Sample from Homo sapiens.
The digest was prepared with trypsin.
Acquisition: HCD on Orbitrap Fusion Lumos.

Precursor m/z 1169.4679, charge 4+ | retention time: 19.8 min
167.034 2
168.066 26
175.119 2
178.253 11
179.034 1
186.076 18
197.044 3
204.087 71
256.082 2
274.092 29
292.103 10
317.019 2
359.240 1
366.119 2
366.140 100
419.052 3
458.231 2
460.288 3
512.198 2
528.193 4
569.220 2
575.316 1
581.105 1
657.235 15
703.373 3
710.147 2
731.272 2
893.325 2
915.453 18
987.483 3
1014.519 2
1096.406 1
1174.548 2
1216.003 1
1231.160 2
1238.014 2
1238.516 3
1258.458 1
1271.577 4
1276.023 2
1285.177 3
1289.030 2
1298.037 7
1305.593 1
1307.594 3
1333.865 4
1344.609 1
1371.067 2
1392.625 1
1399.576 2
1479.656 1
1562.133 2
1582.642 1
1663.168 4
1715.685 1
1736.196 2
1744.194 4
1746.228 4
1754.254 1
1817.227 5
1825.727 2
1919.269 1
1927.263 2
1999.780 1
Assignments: 175.119 is y1 +R, 359.240 is y3 +AI, 460.288 is y4 +T, 575.316 is y5 +D, 703.373 is y6 +Q, 915.453 is y8 +PD, 458.231 is y8²⁺, 1014.519 is y9 +V, 1174.548 is y10 +C[+57.0215], 1305.593 is y11 +M, 1392.625 is y12 +S, 1479.656 is y13 +S, 168.066 is HexNAc-2H2O oxonium, 186.076 is HexNAc-H2O oxonium, 204.087 is HexNAc oxonium, 366.140 is HexHexNAc oxonium, 512.198 is HexHexNAcFuc oxonium, 528.193 is Hex2HexNAc oxonium, 1271.577 is Y1²⁺, 1344.609 is Y1+Fuc²⁺
Likeliest peptide: GLTFQQNASSMC[+57.0215]VPDQDTAIR carrying about 2335 Da of N-glycan of unsettled composition, taking the precursor as the M+1 isotope peak, 90%
Precursor neutral mass: 4673.842 Da